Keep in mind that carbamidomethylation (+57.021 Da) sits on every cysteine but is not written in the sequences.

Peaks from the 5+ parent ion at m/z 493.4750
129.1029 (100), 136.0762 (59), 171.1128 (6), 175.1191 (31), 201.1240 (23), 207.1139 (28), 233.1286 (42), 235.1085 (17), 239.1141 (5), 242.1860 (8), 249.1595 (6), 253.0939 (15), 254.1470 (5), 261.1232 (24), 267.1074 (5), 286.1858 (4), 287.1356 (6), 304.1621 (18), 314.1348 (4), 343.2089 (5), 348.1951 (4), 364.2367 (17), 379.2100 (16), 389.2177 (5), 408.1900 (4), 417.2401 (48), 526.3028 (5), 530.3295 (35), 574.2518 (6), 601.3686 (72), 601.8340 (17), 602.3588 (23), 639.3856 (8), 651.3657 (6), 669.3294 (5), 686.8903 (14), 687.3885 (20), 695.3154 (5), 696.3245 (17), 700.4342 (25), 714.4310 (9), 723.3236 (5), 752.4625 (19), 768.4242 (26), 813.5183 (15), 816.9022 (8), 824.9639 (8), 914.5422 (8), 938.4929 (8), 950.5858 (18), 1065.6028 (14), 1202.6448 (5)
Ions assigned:
mz,ion
175.1191,y1 +R
304.1621,y2 +E
417.2401,y3 +I
530.3295,y4 +L
601.3686,y5 +A
700.4342,y6 +V
813.5183,y7 +L
950.5858,y8 +H
1065.6028,y9 +D
1202.6448,y10 +H
601.8340,y10 2+
651.3657,y11 2+ +V
686.8903,y12 2+ +A
768.4242,y13 2+ +Y
824.9639,y14 2+ +I
242.1860,b2 +LK
287.1356,y2-NH3
816.9022,b14-H2O 2+
171.1128,int. AV
207.1139,int. YA-CO
233.1286,int. PY-CO
235.1085,int. YA
253.0939,int. HD
261.1232,int. PY
314.1348,int. PTD
389.2177,int. KPY
574.2518,int. PYPTD
136.0762,immonium Y
687.3885,y12 2+ 13C
Best candidate: LKPYPTDIYAVHDHLVALIER
Estimated probability: 99%
Chemical formula: C115H179N29O31; Theoretical neutral mass: 2462.3322 Da; Matched intensity: 66%; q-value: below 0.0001; Source protein: Dps family protein (BruAb1_2123, Q57AB5); Residues: 96-116; Protein's organism: Brucella abortus; Neutral mass: 2462.339 Da

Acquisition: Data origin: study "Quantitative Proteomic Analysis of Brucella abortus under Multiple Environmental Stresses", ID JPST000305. Origin (species): Brucella abortus. Conditions of this sample: strain: 104-M; material: cells. Digest: trypsin. What were the spectra measured on? Q Exactive.